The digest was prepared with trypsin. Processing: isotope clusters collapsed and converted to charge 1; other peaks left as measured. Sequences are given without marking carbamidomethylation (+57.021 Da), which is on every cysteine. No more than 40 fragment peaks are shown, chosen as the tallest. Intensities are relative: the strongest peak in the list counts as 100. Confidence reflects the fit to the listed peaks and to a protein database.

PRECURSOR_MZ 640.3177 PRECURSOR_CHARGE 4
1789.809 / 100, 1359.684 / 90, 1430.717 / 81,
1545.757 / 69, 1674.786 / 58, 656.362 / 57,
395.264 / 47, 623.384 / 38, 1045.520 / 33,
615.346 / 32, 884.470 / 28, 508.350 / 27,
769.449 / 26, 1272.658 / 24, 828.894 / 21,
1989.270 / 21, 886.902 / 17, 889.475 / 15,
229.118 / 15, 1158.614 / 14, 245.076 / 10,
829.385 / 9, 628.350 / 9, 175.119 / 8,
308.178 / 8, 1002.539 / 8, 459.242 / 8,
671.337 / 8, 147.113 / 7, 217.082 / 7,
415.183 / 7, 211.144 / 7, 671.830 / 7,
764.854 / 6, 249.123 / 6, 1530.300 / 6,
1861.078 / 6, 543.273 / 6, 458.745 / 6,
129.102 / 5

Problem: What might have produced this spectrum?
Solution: KLDEGLLDEDASNIESVDHFRR
Conf.: very strong, 99%

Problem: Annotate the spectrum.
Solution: y(1)+ 175.119; internal ES 217.082; internal LD 229.118; internal DE 245.076; y(4)++ 308.178; internal LDEG 415.183; y(7)++ 458.745; b(5)+ 543.273; y(4)+ 615.346; b(6)+ 656.362; y(11)-H2O++ 671.337; y(11)-NH3++ 671.830; y(13)-NH3++ 764.854; b(7)+ 769.449; y(14)-H2O++ 828.894; y(14)-NH3++ 829.385; b(8)+ 884.470; y(15)-NH3++ 886.902; y(8)+ 1045.520; y(9)+ 1158.614; y(10)+ 1272.658; y(11)+ 1359.684; y(12)+ 1430.717; y(13)+ 1545.757; y(14)+ 1674.786; y(15)+ 1789.809

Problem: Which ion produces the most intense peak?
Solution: That's y(15)+ at m/z 1789.809, in other words the last 15 residues (DEDASNIESVDHFRR), charge 1+.

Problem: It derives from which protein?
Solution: Disks large-associated protein 5 (LOC113498094, A0A7E5VZM5, Trichoplusia ni), residues 353 to 374.